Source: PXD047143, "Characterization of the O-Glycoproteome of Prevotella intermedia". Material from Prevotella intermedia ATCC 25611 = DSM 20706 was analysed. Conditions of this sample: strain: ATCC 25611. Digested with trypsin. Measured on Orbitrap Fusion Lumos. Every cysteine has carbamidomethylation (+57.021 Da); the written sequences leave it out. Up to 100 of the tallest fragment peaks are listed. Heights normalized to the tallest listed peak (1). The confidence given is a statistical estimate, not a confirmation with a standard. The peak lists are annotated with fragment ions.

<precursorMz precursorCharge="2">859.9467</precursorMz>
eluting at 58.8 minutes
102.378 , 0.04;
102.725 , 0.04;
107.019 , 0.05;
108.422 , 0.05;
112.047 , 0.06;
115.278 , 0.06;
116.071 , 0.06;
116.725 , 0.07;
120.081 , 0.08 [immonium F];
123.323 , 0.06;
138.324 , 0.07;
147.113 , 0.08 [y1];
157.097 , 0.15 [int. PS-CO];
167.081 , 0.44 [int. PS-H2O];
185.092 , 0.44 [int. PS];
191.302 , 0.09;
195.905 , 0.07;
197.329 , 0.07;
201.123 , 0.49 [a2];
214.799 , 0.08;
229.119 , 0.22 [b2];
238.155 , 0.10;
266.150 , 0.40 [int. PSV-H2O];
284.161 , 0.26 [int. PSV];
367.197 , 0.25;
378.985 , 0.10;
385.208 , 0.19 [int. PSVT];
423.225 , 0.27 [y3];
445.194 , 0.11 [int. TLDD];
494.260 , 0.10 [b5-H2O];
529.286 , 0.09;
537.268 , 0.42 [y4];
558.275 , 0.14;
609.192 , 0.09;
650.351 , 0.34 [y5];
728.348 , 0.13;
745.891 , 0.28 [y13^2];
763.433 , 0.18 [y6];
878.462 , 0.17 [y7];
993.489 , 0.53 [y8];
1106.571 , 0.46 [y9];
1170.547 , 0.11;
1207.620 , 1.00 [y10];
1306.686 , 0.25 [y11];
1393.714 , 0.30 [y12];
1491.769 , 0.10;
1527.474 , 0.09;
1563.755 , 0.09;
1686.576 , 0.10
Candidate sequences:
* DLPSVTLDDIINFEK [almost certain, 99%]
Modifications: none
Calculated mass: 1717.8774 Da
Share of listed intensity explained: 76%
Backbone bonds with an ion: 12 of 14
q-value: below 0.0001
Neutral mass: 1717.879 Da
Order taken from the database: D1-L2, F13-E14